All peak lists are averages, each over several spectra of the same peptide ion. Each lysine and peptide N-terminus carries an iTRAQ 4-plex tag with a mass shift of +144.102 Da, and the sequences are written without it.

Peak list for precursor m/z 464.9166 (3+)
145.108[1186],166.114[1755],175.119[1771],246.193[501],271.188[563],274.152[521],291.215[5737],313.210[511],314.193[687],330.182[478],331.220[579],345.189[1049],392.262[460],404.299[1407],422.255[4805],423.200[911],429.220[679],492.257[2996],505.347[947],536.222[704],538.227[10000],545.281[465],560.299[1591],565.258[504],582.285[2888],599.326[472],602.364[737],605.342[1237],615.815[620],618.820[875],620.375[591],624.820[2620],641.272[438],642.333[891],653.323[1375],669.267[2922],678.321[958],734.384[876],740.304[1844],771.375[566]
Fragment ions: y(1)+ = 175.119; y(2)+ = 331.220; y(2)++ = 166.114; y(5)++ = 330.182; y(9)++ = 560.299; b(1)+ = 274.152; b(2)+ = 345.189; b(3)+ = 492.257; b(4)+ = 605.342; b(5)+ = 734.384; y(2)-H2O+ = 313.210; y(2)-NH3+ = 314.193; y(3)-NH3+ = 429.220; y(5)-NH3+ = 642.333; y(6)-NH3+ = 771.375; intact tag = 145.108
Sequence: EAFLENVDRR, probability 0.99
Modified residues: only the fixed ones
Elemental formula: C57[13C]3H97N18[15N]O19
Calculated mass: 1391.7279 Da
Intensity explained: 29%
Order not fixed by the main ion series: N6-D8

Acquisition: Taxonomy: Plasmodium falciparum. Fragmentation: HCD.